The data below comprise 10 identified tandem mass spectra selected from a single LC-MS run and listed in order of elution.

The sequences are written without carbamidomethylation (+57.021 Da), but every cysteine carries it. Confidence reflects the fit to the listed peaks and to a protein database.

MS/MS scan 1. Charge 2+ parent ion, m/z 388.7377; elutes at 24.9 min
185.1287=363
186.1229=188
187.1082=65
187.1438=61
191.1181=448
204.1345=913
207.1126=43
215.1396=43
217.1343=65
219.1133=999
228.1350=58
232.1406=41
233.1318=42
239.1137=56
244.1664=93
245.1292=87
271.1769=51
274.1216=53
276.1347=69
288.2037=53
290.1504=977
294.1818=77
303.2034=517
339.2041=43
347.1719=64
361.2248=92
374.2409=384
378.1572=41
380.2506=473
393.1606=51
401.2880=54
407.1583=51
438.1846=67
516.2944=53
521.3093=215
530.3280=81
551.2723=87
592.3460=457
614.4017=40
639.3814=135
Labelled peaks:
204.1345  y2 +GK
303.2034  y3 +V
374.2409  y4 +A
521.3093  y5 +F
592.3460  y6 +A
185.1287  b2 +AI
186.1229  y2-H2O
187.1082  y2-NH3
228.1350  int AVG
290.1504  int AFA
Match: AIAFAVGK
Assignment confidence: 99%
Cleavages seen: 5 of 7
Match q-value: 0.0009

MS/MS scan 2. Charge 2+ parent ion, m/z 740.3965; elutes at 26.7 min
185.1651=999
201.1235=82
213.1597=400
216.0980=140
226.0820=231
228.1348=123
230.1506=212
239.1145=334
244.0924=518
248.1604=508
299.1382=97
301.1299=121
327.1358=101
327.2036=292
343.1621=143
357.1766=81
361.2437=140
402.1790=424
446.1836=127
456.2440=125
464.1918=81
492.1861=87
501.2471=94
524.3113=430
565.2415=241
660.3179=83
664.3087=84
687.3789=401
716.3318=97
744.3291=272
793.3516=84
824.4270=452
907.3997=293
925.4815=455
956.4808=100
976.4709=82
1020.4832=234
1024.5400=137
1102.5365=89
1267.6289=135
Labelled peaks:
248.1604  y2 +TK
361.2437  y3 +L
524.3113  y4 +Y
687.3789  y5 +Y
824.4270  y6 +H
925.4815  y7 +T
1024.5400  y8 +V
1267.6289  y10 +NE
213.1597  b2 +VL
327.2036  b3 +N
456.2440  b4 +E
956.4808  b8
230.1506  y2-H2O
185.1651  a2
201.1235  int VT
216.0980  int NE-CO
226.0820  int NE-H2O
228.1348  int LN
239.1145  int TH
244.0924  int NE
299.1382  int YY-CO
301.1299  int HY
327.1358  int YY
343.1621  int NEV
357.1766  int LNE
402.1790  int THY
464.1918  int HYY
501.2471  int VTHY
565.2415  int THYY
Match: VLNEVTHYYLTK
Assignment confidence: 99%
Cleavages seen: 9 of 11
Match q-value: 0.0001

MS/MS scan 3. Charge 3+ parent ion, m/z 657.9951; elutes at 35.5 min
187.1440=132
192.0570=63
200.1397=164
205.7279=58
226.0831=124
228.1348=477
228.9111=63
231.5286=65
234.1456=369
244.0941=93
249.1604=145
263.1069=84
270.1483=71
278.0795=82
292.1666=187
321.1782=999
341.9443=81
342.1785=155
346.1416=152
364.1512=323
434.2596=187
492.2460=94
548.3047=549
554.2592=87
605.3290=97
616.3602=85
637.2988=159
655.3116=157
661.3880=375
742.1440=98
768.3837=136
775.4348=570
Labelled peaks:
234.1456  y2 +SK
321.1782  y3 +S
434.2596  y4 +I
548.3047  y5 +N
661.3880  y6 +L
775.4348  y7 +N
292.1666  b2 +YK
554.2592  b4 +FD
655.3116  b5 +T
768.3837  b6 +I
637.2988  b5-H2O
200.1397  int NL-CO
226.0831  int NE-H2O
228.1348  int NL
244.0941  int NE
342.1785  int NLN
346.1416  int FDT-H2O
364.1512  int FDT
492.2460  int KFDT
Match: YKFDTIADNENLNISSK
Assignment confidence: 99%
Cleavages seen: 10 of 16
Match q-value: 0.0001

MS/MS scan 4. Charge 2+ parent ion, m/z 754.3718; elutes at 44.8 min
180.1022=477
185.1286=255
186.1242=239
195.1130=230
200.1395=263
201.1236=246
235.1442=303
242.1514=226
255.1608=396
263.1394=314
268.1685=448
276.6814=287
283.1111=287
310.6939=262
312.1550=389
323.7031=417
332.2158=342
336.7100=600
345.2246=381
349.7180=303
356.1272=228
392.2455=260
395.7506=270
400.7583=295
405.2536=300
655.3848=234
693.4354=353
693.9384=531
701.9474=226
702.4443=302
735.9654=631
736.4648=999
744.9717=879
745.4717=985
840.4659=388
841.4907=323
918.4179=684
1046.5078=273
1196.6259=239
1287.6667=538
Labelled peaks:
345.2246  y3 +VAR
655.3848  y6 +PVN
840.4659  y8 +GQ
356.1272  b3-H2O
Match: EPM[Oxidation]FFGQPVNVAR
Assignment confidence: 90%
Cleavages seen: 3 of 12
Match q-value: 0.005

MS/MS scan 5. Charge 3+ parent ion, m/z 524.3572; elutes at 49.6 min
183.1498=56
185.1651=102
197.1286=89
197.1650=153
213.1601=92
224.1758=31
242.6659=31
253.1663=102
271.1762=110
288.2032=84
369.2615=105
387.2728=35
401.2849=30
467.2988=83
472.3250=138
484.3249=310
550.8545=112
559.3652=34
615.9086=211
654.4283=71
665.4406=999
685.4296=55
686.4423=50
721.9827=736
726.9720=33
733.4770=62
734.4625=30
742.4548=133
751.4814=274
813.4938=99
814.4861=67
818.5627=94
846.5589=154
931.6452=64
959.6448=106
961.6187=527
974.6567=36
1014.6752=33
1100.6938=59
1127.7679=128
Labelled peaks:
288.2032  y2 +IR
387.2728  y3 +V
484.3249  y4 +P
242.6659  y4^2
654.4283  y6 +GL
751.4814  y7 +P
961.6187  y9 +PL
559.3652  y10^2 +R
615.9086  y11^2 +I
665.4406  y12^2 +V
721.9827  y13^2 +I
974.6567  b9
271.1762  y2-NH3
369.2615  y3-H2O
467.2988  y4-NH3
734.4625  y7-NH3
1100.6938  y10-NH3
550.8545  y10-NH3^2
224.1758  b2-H2O
185.1651  int IV-CO
197.1286  int PV
213.1601  int IV
Match: KIVIRPLPGLPVIR
Assignment confidence: 99%
Cleavages seen: 11 of 13
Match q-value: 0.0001

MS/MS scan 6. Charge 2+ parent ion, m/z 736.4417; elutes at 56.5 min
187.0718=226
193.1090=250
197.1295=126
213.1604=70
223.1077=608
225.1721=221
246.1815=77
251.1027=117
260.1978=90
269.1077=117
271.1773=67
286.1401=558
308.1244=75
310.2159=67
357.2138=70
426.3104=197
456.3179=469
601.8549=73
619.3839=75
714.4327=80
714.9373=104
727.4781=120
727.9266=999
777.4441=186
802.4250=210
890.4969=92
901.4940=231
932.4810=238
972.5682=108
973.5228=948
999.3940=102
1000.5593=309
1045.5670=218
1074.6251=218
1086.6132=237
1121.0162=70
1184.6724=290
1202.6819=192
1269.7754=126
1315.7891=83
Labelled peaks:
727.4781  y7
1074.6251  y10 +AFE
1202.6819  y11 +Q
601.8549  y11^2
1315.7891  y12 +L
802.4250  b7
901.4940  b8 +V
1000.5593  b9 +V
1184.6724  b11 +IA
271.1773  y2-NH3
972.5682  a9
727.9266  prec-NH3^2
286.1401  int EGV
Match: RLQAFEGVVIAIR
Assignment confidence: 99%
Cleavages seen: 8 of 12
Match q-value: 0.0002

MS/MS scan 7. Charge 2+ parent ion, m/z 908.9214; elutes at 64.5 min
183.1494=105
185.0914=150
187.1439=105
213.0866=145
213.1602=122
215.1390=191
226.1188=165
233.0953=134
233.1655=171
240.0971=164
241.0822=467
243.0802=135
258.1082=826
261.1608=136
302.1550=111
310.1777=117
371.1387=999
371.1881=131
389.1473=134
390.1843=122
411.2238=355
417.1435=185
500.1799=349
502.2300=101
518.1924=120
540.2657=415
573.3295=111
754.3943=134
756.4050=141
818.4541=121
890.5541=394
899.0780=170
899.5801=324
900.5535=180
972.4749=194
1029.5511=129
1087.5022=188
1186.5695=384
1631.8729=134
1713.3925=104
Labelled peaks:
310.1777  y2 +YK
411.2238  y3 +T
540.2657  y4 +E
754.3943  y6 +TI
972.4749  y8 +SM
1087.5022  y9 +D
1186.5695  y10 +V
389.1473  b3 +EMQ
518.1924  b4 +E
243.0802  b2-H2O
371.1387  b3-H2O
500.1799  b4-H2O
233.0953  a2
187.1439  int TI-CO
213.1602  int IV
215.1390  int TI
240.0971  int QE-H2O
258.1082  int QE
502.2300  int MQEI
Match: EMQEIVDSMTIETYK
Assignment confidence: 95%
Competing matches: EQMEIVDSMTIETYK (prob. 5%)
Cleavages seen: 9 of 14
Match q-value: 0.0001

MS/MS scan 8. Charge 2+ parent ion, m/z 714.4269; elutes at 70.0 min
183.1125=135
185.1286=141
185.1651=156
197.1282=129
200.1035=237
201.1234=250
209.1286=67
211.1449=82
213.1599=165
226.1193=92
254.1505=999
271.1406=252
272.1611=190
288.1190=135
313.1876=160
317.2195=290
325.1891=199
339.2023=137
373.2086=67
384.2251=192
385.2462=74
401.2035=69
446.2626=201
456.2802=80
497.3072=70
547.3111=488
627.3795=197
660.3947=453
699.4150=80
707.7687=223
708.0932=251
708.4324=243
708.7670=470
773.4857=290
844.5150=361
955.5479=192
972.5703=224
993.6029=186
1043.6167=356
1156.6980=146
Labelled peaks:
317.2195  y3 +GLK
446.2626  y4 +E
547.3111  y5 +T
660.3947  y6 +I
773.4857  y7 +I
844.5150  y8 +A
972.5703  y9 +Q
1043.6167  y10 +A
1156.6980  y11 +L
272.1611  b3 +ATV
385.2462  b4 +L
456.2802  b5 +A
955.5479  y9-NH3
254.1505  b3-H2O
183.1125  int TV-H2O
185.1286  int LA
185.1651  int VL-CO
200.1035  int AQ
201.1234  int TV
213.1599  int VL
271.1406  int AQA
288.1190  int TEG
313.1876  int LAQ
384.2251  int LAQA
401.2035  int ITEG
Match: ATVLAQAIITEGLK
Assignment confidence: 99%
Cleavages seen: 9 of 13
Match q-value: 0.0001

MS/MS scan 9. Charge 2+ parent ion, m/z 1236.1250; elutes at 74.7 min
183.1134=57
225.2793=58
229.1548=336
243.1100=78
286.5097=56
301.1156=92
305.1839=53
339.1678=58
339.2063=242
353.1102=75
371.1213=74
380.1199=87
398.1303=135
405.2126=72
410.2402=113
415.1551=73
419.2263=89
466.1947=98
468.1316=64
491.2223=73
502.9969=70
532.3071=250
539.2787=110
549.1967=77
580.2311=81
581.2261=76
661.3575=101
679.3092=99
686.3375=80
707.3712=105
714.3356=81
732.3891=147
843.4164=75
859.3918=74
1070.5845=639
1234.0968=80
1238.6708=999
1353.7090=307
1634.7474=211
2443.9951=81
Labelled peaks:
305.1839  y3 +SAK
419.2263  y4 +N
532.3071  y5 +L
661.3575  y6 +E
732.3891  y7 +A
1070.5845  y10 +PLQ
1238.6708  y12 +PA
1353.7090  y13 +D
714.3356  b7
843.4164  y8-NH3
859.3918  b8-H2O
243.1100  int NQ
301.1156  int QGD
405.2126  int LYQ
410.2402  int APLQ
415.1551  int NQGD
539.2787  int PLQAE
Match: VNQGDSLYQIDPAPLQAELNSAK
Assignment confidence: 90%
Cleavages seen: 9 of 22
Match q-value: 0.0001

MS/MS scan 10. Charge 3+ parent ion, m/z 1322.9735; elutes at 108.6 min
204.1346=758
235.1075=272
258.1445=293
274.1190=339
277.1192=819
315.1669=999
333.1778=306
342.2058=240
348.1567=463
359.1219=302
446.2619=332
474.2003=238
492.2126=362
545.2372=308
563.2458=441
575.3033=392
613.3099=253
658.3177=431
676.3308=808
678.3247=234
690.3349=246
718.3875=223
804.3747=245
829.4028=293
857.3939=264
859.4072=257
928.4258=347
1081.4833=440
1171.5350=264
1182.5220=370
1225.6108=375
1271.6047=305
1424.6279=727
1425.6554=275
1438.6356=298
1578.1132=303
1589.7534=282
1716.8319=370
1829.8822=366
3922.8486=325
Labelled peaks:
204.1346  y2 +GK
333.1778  y3 +E
446.2619  y4 +I
575.3033  y5 +E
690.3349  y6 +D
804.3747  y7 +N
1081.4833  y10 +GGY
1589.7534  y28^2
258.1445  b3 +IGS
676.3308  b7
315.1669  y3-H2O
658.3177  b7-H2O
348.1567  int FEA
359.1219  int NDE
Match: IGSFEAALLAYVDRDHAPLM[Oxidation]QEINQSGGYNDEIEGK
Assignment confidence: 90%
Cleavages seen: 10 of 35
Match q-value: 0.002

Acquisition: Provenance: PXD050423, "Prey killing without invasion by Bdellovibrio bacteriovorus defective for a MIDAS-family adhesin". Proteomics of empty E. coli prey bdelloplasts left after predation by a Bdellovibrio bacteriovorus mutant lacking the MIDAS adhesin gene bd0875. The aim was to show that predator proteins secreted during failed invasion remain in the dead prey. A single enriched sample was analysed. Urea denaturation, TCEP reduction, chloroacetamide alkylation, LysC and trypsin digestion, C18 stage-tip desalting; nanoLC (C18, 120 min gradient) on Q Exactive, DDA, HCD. The sample: organism: Escherichia coli prey with Bdellovibrio bacteriovorus predator; strain: B. bacteriovorus HD100 Δbd0875 on E. coli S17-1; material: empty bdelloplasts enriched by Percoll gradient; genotype: predator deletion of bd0875 (MIDAS adhesin). The protease here was trypsin. Spectra were recorded on Q Exactive using HCD fragmentation.